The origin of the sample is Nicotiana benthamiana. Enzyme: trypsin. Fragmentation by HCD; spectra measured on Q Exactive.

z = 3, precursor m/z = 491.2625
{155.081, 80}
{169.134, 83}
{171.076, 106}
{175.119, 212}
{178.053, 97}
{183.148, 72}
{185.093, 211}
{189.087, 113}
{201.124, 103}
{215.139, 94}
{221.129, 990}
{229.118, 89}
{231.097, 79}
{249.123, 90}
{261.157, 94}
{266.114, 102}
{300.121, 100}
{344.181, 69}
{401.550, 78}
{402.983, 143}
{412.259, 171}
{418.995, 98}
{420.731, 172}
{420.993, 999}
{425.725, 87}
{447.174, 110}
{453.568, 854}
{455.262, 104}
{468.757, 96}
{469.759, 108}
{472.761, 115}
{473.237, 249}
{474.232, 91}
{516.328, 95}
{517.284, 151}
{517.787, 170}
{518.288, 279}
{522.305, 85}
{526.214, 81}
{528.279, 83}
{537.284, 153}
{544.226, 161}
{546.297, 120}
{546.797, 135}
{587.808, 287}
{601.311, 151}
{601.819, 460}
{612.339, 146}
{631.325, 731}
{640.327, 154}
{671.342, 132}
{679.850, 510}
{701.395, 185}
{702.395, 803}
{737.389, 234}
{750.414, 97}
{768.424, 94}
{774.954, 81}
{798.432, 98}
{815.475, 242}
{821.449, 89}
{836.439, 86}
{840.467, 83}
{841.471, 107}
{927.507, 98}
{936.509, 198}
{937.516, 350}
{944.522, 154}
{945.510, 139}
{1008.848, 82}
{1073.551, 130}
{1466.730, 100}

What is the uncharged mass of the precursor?
Multiplying (m/z − 1.00728) by 3 gives a neutral mass of 1470.766 Da.

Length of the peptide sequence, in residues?
13 residues.

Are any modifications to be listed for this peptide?
No, there is none to report.

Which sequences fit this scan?
1. IPSTEEIADRVNK (prob. 99%)

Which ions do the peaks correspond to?
453.568	y12^3+
702.395	y6
631.325	y11^2+
679.850	y12^2+
587.808	y10^2+
815.475	y7
544.226	internal PSTEE
944.522	y8
537.284	y9^2+
671.342	y12-NH3^2+
1073.551	y9
472.761	y8^2+
447.174	internal STEE
927.507	y8-NH3
516.328	y4
261.157	y2
528.279	y9-H2O^2+
183.148	a2